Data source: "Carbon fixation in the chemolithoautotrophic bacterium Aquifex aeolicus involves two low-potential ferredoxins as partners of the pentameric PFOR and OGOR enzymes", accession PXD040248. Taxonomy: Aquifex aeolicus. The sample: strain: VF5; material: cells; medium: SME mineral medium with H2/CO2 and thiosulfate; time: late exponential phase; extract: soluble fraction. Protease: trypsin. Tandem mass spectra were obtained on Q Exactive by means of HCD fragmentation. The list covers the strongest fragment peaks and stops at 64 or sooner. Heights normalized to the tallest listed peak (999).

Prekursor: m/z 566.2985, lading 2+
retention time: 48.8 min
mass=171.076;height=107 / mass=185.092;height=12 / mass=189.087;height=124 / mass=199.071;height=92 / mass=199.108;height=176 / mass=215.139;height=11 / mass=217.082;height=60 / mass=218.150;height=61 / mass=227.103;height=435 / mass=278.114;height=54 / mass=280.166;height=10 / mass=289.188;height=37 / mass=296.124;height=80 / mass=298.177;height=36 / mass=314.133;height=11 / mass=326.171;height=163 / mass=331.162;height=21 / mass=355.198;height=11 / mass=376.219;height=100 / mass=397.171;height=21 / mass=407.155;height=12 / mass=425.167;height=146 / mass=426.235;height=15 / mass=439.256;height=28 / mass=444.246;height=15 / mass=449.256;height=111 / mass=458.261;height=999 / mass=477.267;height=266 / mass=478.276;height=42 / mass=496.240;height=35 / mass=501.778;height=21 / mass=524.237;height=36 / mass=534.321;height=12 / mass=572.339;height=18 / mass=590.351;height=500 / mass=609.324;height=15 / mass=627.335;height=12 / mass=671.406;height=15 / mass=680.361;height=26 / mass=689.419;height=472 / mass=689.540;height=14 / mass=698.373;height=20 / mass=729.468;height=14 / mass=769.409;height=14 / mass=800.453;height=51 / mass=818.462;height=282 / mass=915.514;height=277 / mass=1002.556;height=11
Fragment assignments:
| m/z | ion |
|---|---|
| 185.09 | internal-SP |
| 189.09 | a2 |
| 199.07 | b2-H2O |
| 199.11 | internal-PE-CO |
| 215.14 | internal-LT |
| 217.08 | b2 |
| 218.15 | y2 |
| 227.10 | internal-PE |
| 289.19 | y3 |
| 296.12 | b3-H2O |
| 314.13 | b3 |
| 326.17 | internal-PEV |
| 331.16 | internal-TSAA |
| 376.22 | y4 |
| 425.17 | b4-H2O |
| 439.26 | internal-PEVL |
| 449.26 | y9-H2O++ |
| 458.26 | y9++ |
| 477.27 | y5 |
| 501.78 | y10++ |
| 524.24 | b5-H2O |
| 572.34 | y6-H2O |
| 590.35 | y6 |
| 627.34 | internal-PEVLTS |
| 671.41 | y7-H2O |
| 689.42 | y7 |
| 800.45 | y8-H2O |
| 818.46 | y8 |
| 915.51 | y9 |
| 1002.56 | y10 |
Proposed sequence: ESPEVLTSAAK
Reliability: 99%
Modifications: none; Theoretical neutral mass: 1130.5819 Da; Share of listed intensity explained: 91%; Cleavages seen: 9 of 10; Protein's organism: Aquifex aeolicus; Residues whose order the peaks leave open: A10-K11